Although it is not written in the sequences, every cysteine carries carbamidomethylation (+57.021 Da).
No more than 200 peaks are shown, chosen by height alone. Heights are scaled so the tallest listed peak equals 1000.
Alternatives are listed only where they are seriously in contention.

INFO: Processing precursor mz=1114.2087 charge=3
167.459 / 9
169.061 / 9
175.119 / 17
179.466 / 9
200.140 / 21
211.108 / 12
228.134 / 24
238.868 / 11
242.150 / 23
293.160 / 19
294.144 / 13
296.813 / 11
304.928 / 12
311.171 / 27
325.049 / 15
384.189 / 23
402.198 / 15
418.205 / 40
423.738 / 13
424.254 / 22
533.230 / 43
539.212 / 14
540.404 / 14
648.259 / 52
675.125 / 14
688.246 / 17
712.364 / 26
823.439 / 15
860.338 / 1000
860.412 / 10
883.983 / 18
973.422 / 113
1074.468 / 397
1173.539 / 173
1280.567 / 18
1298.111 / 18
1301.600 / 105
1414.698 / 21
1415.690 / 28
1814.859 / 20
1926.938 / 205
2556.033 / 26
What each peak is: 175.119 -> y1 +R; 418.205 -> y3 +NE; 533.230 -> y4 +D; 648.259 -> y5 +D; 860.338 -> y7 +PD; 973.422 -> y8 +I; 1074.468 -> y9 +T; 1173.539 -> y10 +V; 1301.600 -> y11 +Q; 228.134 -> b2 +IN; 402.198 -> b4 +SS; 712.364 -> b7 +PNV; 1926.938 -> b19; 211.108 -> b2-NH3; 384.189 -> b4-H2O; 200.140 -> a2; 242.150 -> internal-IQ; 311.171 -> internal-PNV
Candidate peptides:
* INSSPNVNTTASGVEDLNIIQVTIPDDDNER | very likely, 90%
Molecular formula: C138H226N40O56 | Error: -0.7 ppm | Explained intensity: 86% | Backbone bonds with an ion: 13 of 30 | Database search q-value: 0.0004 | Protein: General transcription factor II-I (Gtf2i, Q9ESZ8) | Protein's organism: Mus musculus

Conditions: Organism of origin: Mus musculus. The study identifies RNA sequence elements in mouse 3′ UTRs that direct transcripts to neurites, using a massively parallel reporter assay in neuronal cell lines. Proteins binding the identified localization elements were found by pull-down with desthiobiotinylated RNA probes from lysates of differentiated CAD or N2a cells, followed by LC-MS/MS. Sample details: material: RNA pull-down eluate from differentiated neuronal cell lysate; extract: desthiobiotinylated RNA affinity purification. Digestion protease: trypsin. Acquisition instrument: Q Exactive HF. Fragment peaks have been charge-reduced to 1+ wherever their charge could be determined.